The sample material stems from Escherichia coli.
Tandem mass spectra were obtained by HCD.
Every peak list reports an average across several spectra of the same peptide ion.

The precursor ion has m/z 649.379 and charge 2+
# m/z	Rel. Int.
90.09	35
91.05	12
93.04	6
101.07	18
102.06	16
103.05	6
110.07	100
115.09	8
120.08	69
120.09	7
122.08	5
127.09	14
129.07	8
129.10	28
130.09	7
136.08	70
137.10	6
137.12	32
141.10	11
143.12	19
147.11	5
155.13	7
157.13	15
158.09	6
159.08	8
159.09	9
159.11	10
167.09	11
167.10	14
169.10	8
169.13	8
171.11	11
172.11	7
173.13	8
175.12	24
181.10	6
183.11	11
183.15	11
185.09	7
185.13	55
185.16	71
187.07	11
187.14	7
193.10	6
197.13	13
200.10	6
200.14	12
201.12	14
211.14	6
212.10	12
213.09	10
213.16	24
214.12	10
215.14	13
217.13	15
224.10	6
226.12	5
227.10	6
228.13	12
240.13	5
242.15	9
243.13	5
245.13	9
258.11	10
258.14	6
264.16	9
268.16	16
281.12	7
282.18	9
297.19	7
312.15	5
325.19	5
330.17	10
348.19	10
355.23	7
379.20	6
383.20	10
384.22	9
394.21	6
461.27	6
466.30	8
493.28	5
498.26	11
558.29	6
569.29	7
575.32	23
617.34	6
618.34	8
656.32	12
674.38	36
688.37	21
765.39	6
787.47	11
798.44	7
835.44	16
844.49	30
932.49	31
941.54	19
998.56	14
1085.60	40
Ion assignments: y1 185.13 | y2 348.19 | y3 461.27 | y4 575.32 | y5 674.38 | y6 787.47 | y7 844.49 | y8 941.54 | y9 998.56 | y10 1085.60 | b2 213.16 | y4-NH3 558.29 | b3-H2O 282.18 | b6-H2O 493.28 | a2 185.16 | int. GPG 212.10 | int. LSG-H2O 240.13 | int. LSG 258.14 | int. PGL 268.16 | int. GPGL 325.19 | int. GLVN 384.22 | immonium Y 136.08
What it could be:
- VLSGPGLVNLYR[Label:13C(6)15N(4)] (almost certain)
Chemical formula: C53[13C]6H98N12[15N]4O16 | Monoisotopic mass: 1296.7429 Da | Explained intensity: 33% | Cleavages seen: 10 of 11 | From protein: Glucokinase (glk, P0A6V8) | Location: 189-200 | Taxon: Escherichia coli | Residues whose order the peaks leave open: V1-L2